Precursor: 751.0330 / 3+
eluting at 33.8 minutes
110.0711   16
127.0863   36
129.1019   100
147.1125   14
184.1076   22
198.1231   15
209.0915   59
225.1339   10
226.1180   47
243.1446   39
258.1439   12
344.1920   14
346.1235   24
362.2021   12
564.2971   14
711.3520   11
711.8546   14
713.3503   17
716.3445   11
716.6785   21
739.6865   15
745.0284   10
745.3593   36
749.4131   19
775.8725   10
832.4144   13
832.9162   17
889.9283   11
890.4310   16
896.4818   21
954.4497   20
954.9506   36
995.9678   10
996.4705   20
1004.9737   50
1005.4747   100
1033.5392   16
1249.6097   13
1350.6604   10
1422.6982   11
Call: NKTEDLEATSEHFK[Carbamidomethyl]TTSQK - probable
PTMs: carbamidomethylation on K14
Molecular formula: C94H151N27O37
Calculated monoisotopic mass: 2250.0764 Da
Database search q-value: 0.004
Order not shown by the fragments: N1-K2, S10-E11, S17-Q18
Fragment ions:
110.0711   16 <imm(H)>
127.0863   36 <n/a>
129.1019   100 <y1-H2O>
147.1125   14 <y1>
184.1076   22 <n/a>
198.1231   15 <n/a>
209.0915   59 <n/a>
225.1339   10 <b2-H2O>
226.1180   47 <b2-NH3>
243.1446   39 <b2>
258.1439   12 <y2-NH3>
344.1920   14 <b3>
346.1235   24 <int TED>
362.2021   12 <y3>
564.2971   14 <y5>
711.3520   11 <y12^2>
711.8546   14 <y12^2 M+1>
713.3503   17 <n/a>
716.3445   11 <n/a>
716.6785   21 <n/a>
739.6865   15 <n/a>
745.0284   10 <precursor-H2O^3>
745.3593   36 <precursor-NH3^3>
749.4131   19 <y6>
775.8725   10 <y13^2>
832.4144   13 <y14^2>
832.9162   17 <y14^2 M+1>
889.9283   11 <y15^2>
890.4310   16 <y15^2 M+1>
896.4818   21 <y7>
954.4497   20 <y16^2>
954.9506   36 <y16^2 M+1>
995.9678   10 <y17-H2O^2>
996.4705   20 <y17-H2O^2 M+1>
1004.9737   50 <y17^2>
1005.4747   100 <y17^2 M+1>
1033.5392   16 <y8>
1249.6097   13 <y10>
1350.6604   10 <y11>
1422.6982   11 <n/a>

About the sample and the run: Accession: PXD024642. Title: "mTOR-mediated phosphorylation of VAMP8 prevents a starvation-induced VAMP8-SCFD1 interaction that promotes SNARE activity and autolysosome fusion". The origin of the sample is Homo sapiens. The study asks how mTORC1 regulates autophagosome-lysosome fusion through phosphorylation of the SNARE protein VAMP8. Tandem affinity purification of tagged VAMP8 from a stable human cell line followed by LC-MS/MS was used to identify VAMP8 interactors, leading to SCFD1. Only one run is deposited. Protein digestion was performed with trypsin. The fragmentation method was HCD, and the measurements were made on LTQ Orbitrap.